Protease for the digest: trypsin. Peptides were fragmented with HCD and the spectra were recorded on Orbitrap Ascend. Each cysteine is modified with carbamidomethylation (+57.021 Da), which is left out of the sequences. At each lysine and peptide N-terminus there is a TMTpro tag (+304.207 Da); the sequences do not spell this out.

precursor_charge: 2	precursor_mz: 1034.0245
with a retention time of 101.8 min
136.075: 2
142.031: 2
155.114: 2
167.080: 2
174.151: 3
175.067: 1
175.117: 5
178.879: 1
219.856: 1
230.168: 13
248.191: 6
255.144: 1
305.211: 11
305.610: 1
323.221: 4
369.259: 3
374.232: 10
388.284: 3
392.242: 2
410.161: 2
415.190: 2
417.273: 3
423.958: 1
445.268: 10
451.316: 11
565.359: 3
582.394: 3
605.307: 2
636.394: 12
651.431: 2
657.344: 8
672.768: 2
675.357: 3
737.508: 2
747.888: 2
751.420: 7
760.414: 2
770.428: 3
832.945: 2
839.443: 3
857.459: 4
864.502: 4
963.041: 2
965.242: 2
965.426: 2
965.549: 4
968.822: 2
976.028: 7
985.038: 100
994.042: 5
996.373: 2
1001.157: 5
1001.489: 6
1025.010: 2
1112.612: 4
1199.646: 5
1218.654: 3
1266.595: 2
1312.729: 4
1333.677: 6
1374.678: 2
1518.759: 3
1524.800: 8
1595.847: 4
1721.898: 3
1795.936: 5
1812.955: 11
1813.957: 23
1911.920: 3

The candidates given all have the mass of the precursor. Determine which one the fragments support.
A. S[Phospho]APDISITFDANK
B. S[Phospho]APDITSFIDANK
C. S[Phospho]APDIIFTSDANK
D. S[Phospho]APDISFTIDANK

Pick D, S[Phospho]APDISFTIDANK.

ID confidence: high, 99%
Peak assignments:
  305.211 tag ion
  445.268 b2-H3PO4+
  451.316 y1+
  565.359 y2+
  636.394 y3+
  657.344 b4-H3PO4+
  751.420 y4+
  770.428 b5-H3PO4+
  857.459 b6-H3PO4+
  864.502 y5+
  965.549 y6+
  985.038 parent-H3PO4++
  1112.612 y7+
  1199.646 y8+
  1218.654 b9-H3PO4+
  1312.729 y9+
  1333.677 b10-H3PO4+
  1518.759 b12-H3PO4+
  1524.800 y11+
  1595.847 y12+